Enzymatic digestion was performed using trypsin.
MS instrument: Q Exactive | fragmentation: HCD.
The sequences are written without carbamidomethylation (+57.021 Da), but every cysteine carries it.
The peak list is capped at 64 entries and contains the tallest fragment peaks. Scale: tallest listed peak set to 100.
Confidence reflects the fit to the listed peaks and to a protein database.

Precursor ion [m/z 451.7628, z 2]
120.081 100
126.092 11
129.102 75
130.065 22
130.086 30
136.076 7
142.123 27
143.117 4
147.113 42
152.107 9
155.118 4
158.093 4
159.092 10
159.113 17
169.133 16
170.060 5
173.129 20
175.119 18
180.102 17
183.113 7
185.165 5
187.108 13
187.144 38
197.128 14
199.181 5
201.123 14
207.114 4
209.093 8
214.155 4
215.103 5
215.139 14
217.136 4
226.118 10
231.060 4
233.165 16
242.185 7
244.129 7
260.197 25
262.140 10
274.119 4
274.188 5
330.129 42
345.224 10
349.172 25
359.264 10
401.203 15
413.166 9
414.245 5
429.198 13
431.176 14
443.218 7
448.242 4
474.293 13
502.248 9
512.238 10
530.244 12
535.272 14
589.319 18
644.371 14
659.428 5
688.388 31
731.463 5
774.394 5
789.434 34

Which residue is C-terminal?
It is lysine (K).

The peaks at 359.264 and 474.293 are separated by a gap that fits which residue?
Peak-to-peak difference 115.029; matches aspartate (D), residue mass 115.027.

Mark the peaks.
y1 +K (147.11) | y2 +I (260.20) | y3 +V (359.26) | y4 +D (474.29) | y5 +D (589.32) | y6 +V (688.39) | y7 +T (789.43) | b2 +IT (215.14) | y1-18 (129.10) | y1-17 (130.09) | y2-18 (242.19) | b2-18 (197.13) | a2 (187.14) | internal VDD (330.13) | internal VDDV (429.20) | internal TVDD (431.18)

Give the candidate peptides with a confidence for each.
1) ITVDDVIK | secure

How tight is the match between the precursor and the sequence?
The calculated m/z comes out at 451.7633, for an error of -1.1 ppm.

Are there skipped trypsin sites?
No site was missed.